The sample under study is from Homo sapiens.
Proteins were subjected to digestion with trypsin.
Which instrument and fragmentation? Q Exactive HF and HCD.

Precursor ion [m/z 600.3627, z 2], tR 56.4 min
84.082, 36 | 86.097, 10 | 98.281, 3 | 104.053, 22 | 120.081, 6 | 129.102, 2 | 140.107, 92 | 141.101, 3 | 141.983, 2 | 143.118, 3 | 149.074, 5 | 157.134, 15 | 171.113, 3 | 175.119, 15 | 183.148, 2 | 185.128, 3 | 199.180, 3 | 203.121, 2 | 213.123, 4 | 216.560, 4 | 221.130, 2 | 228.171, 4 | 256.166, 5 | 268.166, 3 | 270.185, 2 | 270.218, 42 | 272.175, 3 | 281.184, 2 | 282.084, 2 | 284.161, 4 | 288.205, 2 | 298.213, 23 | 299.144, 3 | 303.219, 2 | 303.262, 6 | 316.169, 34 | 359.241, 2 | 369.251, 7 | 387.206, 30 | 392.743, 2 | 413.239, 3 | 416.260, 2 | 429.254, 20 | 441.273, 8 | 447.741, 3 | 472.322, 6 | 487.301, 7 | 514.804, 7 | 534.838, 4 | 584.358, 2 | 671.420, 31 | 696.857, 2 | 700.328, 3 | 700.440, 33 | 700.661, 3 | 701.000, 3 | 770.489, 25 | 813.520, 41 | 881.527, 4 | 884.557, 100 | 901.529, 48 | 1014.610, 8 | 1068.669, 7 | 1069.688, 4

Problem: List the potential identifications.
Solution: MK(+56.03)AIVEK(+56.03)LR [90%]

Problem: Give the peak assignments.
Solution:
imm L/I	86.097
imm M	104.053
y1	175.119
y2	288.205
b2-17	299.144
b2	316.169
int(K(+56.03)AI)	369.251
b3	387.206
int(VEK(+56.03))	413.239
y3	472.322
y8^2+	534.838
y5	700.440
y6	813.520
y7	884.557
y8	1068.669

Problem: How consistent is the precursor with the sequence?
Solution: Using the theoretical m/z of 600.3627, one obtains an error of +0.1 ppm.

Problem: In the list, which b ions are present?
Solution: b2 and b3.

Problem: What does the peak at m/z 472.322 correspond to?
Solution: The peak at m/z 472.322 is y3: the last 3 residues (KLR), charge 1+.

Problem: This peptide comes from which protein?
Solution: X-ray repair cross-complementing protein 6 (XRCC6, P12956), residues 462 to 470.